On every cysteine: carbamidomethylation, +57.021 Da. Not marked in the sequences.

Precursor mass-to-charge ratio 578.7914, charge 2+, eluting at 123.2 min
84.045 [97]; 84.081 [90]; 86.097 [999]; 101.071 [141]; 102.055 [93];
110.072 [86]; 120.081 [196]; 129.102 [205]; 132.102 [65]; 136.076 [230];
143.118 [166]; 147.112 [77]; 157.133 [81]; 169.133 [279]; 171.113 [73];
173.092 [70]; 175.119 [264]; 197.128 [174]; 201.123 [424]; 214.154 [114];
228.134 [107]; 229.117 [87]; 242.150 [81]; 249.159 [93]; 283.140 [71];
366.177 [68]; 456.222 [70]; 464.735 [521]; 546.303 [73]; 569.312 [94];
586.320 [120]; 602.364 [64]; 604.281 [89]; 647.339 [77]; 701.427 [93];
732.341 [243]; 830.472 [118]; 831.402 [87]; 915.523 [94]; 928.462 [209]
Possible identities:
1. DLPVQQWDR	0.99
Modified residues: none
Formula: C51H77N15O16
Monoisotopic mass: 1155.5673 Da
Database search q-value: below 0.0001
Measured neutral mass: 1155.568 Da
Order taken from the database: D1-L2, Q6-D8
Annotation: y1 (175.119), y4 (604.281), y5 (732.341), y6 (831.402), y7 (928.462), y7²⁺ (464.735), b2 (229.117), y7-NH3²⁺ (456.222), a2 (201.123), PV-CO internal (169.133), PV internal (197.128), Q-NH3 immonium (84.045), L/I immonium (86.097), Q immonium (101.071)
Likely interfering peptide: GLGVEVTQVVR, 2+, precursor 578.84. Ions: b2 (171.113), b3 (228.134), y5 (602.364), y6 (701.427), y7 (830.472)

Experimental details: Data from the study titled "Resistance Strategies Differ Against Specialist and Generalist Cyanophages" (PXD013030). The study examines how naturally resistant marine Synechococcus cyanobacteria resist infection by specialist and generalist cyanophages, and whether resistance acts outside the cell (blocking entry) or inside it (arrest during infection). Proteomics was run on cyanobacterial cultures infected with cyanophages, plus an uninfected culture. Recorded for this sample: organism: Synechococcus; treatment: cyanophage infection. Proteins were digested with trypsin. Instrument = Q Exactive; fragmentation = HCD.